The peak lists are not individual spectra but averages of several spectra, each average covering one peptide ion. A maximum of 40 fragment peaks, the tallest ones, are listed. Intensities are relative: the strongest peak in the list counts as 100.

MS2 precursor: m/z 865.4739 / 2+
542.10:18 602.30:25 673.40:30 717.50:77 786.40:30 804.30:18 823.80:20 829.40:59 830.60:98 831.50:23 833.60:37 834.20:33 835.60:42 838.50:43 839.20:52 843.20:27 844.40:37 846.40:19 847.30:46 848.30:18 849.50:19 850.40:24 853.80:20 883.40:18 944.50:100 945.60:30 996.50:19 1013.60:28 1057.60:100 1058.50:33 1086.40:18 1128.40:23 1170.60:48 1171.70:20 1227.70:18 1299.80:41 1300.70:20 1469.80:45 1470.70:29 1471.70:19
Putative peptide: IM[+15.9949]GLEILNLDVQDLK
Estimated probability: 0.99
Mods: oxidation on M2; Formula: C76H132N18O25S; Order not shown by the fragments: I1-M2, G3-L4, Q12-K15
Assigned peaks: {"y8": 944.50, "y9": 1057.60, "y7": 830.60, "y6": 717.50, "y10": 1170.60, "y13": 1469.80, "y11": 1299.80, "y9 13C": 1058.50, "y8 13C": 945.60, "b7": 786.40, "b6": 673.40, "b9": 1013.60, "y5": 602.30, "y7 13C": 831.50, "y11 13C": 1300.70, "y10 13C": 1171.70, "b9-NH3": 996.50, "b8-NH3": 883.40, "b11": 1227.70}

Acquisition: Species: Schizosaccharomyces pombe. MS2 fragmentation method: CID. The fragment scans are low resolution (about ±0.5 m/z).